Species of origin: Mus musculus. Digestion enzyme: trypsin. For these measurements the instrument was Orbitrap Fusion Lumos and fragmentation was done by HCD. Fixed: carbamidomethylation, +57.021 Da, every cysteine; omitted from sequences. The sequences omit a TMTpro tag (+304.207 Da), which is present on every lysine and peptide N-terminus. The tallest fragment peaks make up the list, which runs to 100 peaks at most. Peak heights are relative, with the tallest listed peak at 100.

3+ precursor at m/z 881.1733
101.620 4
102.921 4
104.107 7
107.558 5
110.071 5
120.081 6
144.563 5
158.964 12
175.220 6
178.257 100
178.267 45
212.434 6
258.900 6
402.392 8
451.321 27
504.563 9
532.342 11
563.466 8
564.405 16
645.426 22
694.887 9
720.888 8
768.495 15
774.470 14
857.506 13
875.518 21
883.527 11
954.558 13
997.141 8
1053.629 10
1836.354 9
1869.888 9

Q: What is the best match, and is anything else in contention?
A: NLIETIQTNGSLVAN(+0.98)GFLK
ID confidence: secure, 99%
Also possible: none

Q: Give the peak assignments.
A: y1 (451.321) | y2 (564.405) | y4 (768.495) | y5 (883.527) | y6 (954.558) | y7 (1053.629) | b2 (532.342) | b3 (645.426) | b4 (774.470) | b5 (875.518) | b5-H2O (857.506) | imm(F) (120.081)

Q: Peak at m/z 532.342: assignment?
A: m/z 532.342, ion b2, the first 2 residues (NL), charge 1+.

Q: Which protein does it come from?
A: Trifunctional purine biosynthetic protein adenosine-3 (Gart, Q64737), residues 780 to 798.

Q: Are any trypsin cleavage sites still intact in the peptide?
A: None were missed.